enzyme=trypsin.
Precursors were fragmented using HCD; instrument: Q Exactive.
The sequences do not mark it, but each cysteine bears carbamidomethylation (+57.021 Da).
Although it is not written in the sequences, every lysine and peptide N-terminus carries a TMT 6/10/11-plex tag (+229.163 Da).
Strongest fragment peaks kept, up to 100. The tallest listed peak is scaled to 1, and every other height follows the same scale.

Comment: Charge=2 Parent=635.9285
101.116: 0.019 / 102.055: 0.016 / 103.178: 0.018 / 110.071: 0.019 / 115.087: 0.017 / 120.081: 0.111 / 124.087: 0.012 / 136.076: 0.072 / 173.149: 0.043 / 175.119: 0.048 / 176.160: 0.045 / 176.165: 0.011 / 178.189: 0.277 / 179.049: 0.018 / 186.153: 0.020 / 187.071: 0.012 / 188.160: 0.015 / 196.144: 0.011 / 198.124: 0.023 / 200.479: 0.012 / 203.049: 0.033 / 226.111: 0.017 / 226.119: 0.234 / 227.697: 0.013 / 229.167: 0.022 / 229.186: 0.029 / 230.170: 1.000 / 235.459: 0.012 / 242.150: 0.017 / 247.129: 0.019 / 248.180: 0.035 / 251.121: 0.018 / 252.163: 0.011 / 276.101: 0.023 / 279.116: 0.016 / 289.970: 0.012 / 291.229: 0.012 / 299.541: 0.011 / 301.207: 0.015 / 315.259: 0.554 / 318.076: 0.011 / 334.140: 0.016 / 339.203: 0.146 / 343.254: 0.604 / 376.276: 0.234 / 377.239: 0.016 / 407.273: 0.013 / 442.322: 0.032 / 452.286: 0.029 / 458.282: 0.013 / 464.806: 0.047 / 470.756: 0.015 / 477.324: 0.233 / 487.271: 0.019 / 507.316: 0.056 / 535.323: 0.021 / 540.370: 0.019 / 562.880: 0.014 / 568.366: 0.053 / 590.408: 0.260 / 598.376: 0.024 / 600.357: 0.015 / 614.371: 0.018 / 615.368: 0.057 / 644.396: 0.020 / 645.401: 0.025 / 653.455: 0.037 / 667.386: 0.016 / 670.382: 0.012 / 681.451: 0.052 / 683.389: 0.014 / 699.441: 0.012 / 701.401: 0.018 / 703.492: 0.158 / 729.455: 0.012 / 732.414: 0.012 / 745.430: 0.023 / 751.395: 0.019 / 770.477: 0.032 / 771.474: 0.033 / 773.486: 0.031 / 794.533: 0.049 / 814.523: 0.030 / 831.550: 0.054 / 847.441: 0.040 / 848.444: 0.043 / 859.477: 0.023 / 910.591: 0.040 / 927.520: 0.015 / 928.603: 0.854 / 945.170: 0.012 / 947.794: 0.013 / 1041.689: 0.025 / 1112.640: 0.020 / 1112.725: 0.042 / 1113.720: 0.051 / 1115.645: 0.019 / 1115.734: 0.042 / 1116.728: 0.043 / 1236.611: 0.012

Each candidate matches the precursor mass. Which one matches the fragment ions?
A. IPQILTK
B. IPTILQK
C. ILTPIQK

The answer is A, IPQILTK. How many b and y ions does each candidate match? 11 for A, 5 for B and 4 for C.

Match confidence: 99%
Peaks accounted for: {"376.276": "y1", "477.324": "y2", "590.408": "y3", "703.492": "y4", "831.550": "y5", "928.603": "y6", "464.806": "y6²⁺", "343.254": "b1", "568.366": "b3", "681.451": "b4", "794.533": "b5", "814.523": "y5-NH3", "407.273": "y5-H2O²⁺", "910.591": "y6-H2O", "315.259": "a1", "540.370": "a3", "653.455": "a4", "198.124": "internal-PQ-CO", "226.119": "internal-PQ", "242.150": "internal-QI", "339.203": "internal-PQI", "452.286": "internal-PQIL", "230.170": "whole tag"}